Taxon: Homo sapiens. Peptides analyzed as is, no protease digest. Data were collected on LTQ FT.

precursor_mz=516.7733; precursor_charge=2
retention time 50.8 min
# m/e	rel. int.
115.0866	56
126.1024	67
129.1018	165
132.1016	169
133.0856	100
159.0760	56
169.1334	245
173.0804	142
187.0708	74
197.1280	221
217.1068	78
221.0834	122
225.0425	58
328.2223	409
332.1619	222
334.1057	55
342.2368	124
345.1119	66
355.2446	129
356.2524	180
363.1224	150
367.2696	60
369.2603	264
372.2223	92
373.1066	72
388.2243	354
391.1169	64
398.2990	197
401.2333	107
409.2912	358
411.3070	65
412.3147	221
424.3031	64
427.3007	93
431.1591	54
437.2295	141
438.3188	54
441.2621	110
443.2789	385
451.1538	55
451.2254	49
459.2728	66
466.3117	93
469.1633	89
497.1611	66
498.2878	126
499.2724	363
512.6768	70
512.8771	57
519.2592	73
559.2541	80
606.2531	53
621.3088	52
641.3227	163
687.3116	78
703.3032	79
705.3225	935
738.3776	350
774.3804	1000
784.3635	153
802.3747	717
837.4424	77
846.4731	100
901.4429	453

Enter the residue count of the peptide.
It has 10 residues.

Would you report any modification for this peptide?
Yes. To be listed: oxidation on M3.

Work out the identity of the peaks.
132.10: y1 +L; 328.22: y3 +PV; 846.47: y8; 187.07: b2 +GE; 334.11: b3 +M[Oxidation]; 606.25: b6 +KSG; 705.32: b7 +V; 802.37: b8 +P; 901.44: b9 +V; 451.23: b9++; 641.32: b7-CH4SO; 687.31: b7-H2O; 738.38: b8-CH4SO; 784.36: b8-H2O; 837.44: b9-CH4SO; 159.08: a2; 774.38: a8; 372.22: int. KSGV

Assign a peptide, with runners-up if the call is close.
GEM[Oxidation]KSGVPVL
Est. probability: 0.99